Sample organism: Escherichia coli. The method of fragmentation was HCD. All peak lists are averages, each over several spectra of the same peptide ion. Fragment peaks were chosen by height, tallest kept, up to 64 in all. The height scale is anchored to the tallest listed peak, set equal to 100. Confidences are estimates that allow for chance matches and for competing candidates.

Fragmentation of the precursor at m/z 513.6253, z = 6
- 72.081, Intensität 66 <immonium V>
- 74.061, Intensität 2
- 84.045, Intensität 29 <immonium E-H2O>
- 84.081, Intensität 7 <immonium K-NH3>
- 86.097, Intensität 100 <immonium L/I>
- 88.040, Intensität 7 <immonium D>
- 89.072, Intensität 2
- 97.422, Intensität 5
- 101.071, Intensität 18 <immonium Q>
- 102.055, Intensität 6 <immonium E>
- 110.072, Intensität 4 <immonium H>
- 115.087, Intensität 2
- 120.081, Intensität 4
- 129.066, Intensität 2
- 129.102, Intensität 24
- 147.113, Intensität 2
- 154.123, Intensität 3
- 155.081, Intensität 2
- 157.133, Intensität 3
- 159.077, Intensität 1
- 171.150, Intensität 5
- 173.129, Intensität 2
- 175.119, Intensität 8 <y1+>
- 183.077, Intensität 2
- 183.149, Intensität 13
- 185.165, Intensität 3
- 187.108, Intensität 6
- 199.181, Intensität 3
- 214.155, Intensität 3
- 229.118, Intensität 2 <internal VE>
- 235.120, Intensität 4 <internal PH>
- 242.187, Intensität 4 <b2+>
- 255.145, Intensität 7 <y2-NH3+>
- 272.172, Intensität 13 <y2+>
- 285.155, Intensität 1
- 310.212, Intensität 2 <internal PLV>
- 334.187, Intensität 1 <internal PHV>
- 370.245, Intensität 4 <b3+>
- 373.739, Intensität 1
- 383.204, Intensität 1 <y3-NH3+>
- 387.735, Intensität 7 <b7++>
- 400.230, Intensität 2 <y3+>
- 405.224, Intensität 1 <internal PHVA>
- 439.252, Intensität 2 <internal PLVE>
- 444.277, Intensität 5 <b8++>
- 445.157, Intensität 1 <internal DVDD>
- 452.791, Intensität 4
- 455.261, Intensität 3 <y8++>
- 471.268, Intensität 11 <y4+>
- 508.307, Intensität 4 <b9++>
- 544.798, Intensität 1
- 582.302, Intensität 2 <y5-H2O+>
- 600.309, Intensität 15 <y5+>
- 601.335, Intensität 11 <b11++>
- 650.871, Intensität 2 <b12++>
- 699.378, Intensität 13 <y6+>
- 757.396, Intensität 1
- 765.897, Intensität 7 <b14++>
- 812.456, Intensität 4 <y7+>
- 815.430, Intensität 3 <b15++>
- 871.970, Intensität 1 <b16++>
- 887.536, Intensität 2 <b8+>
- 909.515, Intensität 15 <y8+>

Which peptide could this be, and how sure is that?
{"IKQPHVAIQADVDDVLAQLIPLVEAQPR": "near certain"}